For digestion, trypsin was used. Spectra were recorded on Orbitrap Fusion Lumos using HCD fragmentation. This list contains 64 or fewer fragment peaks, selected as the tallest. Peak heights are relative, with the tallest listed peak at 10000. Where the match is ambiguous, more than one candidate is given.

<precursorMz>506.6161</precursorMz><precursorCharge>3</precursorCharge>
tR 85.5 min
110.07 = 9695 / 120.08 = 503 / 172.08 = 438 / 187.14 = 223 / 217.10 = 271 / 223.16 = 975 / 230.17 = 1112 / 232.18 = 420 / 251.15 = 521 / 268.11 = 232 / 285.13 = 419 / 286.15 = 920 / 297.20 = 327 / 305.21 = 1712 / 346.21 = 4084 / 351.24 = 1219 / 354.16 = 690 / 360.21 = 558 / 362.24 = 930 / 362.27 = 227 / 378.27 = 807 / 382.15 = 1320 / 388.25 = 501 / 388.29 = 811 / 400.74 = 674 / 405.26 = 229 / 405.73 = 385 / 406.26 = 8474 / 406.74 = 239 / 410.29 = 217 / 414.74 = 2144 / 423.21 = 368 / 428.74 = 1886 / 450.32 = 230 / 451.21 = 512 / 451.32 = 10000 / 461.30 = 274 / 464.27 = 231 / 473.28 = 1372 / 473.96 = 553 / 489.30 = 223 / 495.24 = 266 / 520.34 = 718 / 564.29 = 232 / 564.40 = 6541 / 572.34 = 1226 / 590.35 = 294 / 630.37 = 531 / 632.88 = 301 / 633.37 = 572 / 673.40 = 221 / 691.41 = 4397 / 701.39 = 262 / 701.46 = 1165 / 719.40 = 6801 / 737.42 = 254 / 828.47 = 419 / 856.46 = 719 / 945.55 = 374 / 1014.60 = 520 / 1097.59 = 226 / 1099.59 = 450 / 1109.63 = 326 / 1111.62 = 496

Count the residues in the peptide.
7 amino acid residues.

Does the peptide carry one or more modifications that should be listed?
Yes, the peptide is modified: a TMTpro tag on the N-terminus, phosphorylation on S3 and a TMTpro tag on K7.

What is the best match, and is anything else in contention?
[TMTpro]-TPS[Phospho]FHIK[TMTpro] - 98%

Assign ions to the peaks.
y1 +K[TMTpro] = 451.32, y2 +I = 564.40, y3 +H = 701.46, y3++ = 351.24, b1 +[TMTpro]-T = 406.26, y6-H3PO4 = 1014.60, b3-H3PO4 = 572.34, b4-H3PO4 = 719.40, b5-H3PO4 = 856.46, b5-H3PO4++ = 428.74, a1 = 378.27, precursor-H3PO4+++ = 473.96, internal-HI-CO = 223.16, internal-HI = 251.15, internal-FH = 285.13, immonium H = 110.07, immonium F = 120.08, tag ion = 305.21

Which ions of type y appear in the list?
y1, y2 and y3.

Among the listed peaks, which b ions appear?
b1.

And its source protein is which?
Oligophrenin-1 (OPHN1, O60890), residues 701 to 707.

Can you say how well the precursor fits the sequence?
With a calculated m/z of 506.6173, the error comes to -2.3 ppm.